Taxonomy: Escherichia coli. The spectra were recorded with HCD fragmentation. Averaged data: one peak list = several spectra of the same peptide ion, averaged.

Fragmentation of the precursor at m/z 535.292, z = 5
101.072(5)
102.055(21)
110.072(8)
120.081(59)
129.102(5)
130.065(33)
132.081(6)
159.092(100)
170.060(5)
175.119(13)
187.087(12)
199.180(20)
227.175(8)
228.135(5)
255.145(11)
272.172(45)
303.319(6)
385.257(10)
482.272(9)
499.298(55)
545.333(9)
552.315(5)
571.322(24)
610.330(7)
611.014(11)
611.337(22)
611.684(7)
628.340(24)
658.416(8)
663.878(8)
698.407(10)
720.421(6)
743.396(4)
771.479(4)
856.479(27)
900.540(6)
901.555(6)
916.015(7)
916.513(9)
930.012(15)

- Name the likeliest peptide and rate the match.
  LIEKVDVHAIAHLTGGGFWENIPR 0.99

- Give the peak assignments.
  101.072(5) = ?
102.055(21) = immonium E
110.072(8) = immonium H
120.081(59) = immonium F
129.102(5) = ?
130.065(33) = ?
132.081(6) = ?
159.092(100) = immonium W
170.060(5) = ?
175.119(13) = y1
187.087(12) = ?
199.180(20) = a2
227.175(8) = b2
228.135(5) = internal NI
255.145(11) = y2-NH3
272.172(45) = y2
303.319(6) = ?
385.257(10) = y3
482.272(9) = y4-NH3
499.298(55) = y4
545.333(9) = ?
552.315(5) = b16+++
571.322(24) = b17+++
610.330(7) = y5-H2O
611.014(11) = ?
611.337(22) = ?
611.684(7) = ?
628.340(24) = y5
658.416(8) = ?
663.878(8) = b12++
698.407(10) = b6
720.421(6) = b13++
743.396(4) = ?
771.479(4) = ?
856.479(27) = b17++
900.540(6) = ?
901.555(6) = ?
916.015(7) = ?
916.513(9) = ?
930.012(15) = b18++